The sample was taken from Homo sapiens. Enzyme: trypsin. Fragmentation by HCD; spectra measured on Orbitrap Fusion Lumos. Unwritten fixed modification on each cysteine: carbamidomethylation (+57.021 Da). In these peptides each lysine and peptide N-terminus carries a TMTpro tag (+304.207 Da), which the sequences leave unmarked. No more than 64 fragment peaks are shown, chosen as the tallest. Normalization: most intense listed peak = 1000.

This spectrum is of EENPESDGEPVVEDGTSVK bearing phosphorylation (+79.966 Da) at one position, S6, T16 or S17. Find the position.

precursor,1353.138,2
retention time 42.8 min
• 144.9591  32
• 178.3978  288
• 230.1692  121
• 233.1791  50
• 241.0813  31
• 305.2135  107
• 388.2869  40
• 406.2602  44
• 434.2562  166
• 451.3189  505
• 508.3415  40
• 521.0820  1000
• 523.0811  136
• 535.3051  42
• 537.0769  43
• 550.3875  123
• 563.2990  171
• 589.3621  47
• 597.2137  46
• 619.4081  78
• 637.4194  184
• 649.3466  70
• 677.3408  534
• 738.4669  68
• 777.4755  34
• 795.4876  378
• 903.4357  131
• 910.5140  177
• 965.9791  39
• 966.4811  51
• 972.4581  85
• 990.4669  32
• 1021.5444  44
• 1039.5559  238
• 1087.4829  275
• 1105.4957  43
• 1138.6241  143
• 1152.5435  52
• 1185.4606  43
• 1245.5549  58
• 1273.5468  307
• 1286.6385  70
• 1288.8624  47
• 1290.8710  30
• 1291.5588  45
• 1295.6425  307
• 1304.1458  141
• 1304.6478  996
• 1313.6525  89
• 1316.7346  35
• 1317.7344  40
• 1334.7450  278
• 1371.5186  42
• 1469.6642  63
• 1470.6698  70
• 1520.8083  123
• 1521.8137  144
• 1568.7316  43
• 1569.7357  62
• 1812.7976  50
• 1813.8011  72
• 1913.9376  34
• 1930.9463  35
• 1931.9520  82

Placement on S6 fits y_5 at 795.4876, y_7 at 1039.5559 and y_10 at 1334.7450; placement on T16 does not. A modification at S6 accounts for y_5 at 795.4876, y_7 at 1039.5559 and y_10 at 1334.7450, whereas one at S17 does not. The modification lies on S6, hence EENPES(+79.97)DGEPVVEDGTSVK.

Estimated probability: 99%
Assigned peaks:
451.3189 y_1
550.3875 y_2
637.4194 y_3
738.4669 y_4
795.4876 y_5
910.5140 y_6
1039.5559 y_7
1138.6241 y_8
1334.7450 y_10
1520.8083 y_12
434.2562 b_1
563.2990 b_2
677.3408 b_3
903.4357 b_5
1185.4606 b_7
1371.5186 b_9
619.4081 y_3-H2O
777.4755 y_5-H2O
1021.5444 y_7-H2O
1316.7346 y_10-H2O
1930.9463 y_16-H3PO4
965.9791 y_16-H3PO4²⁺
972.4581 b_6-H3PO4
1087.4829 b_7-H3PO4
1273.5468 b_9-H3PO4
1469.6642 b_11-H3PO4
1568.7316 b_12-H3PO4
1812.7976 b_14-H3PO4
406.2602 a_1
535.3051 a_2
649.3466 a_3
1304.1458 prec-H3PO4²⁺
305.2135 whole tag
966.4811 y_16-H3PO4²⁺ 13C
1317.7344 y_10-H2O 13C
1470.6698 b_11-H3PO4 13C
1521.8137 y_12 13C
1569.7357 b_12-H3PO4 13C
1813.8011 b_14-H3PO4 13C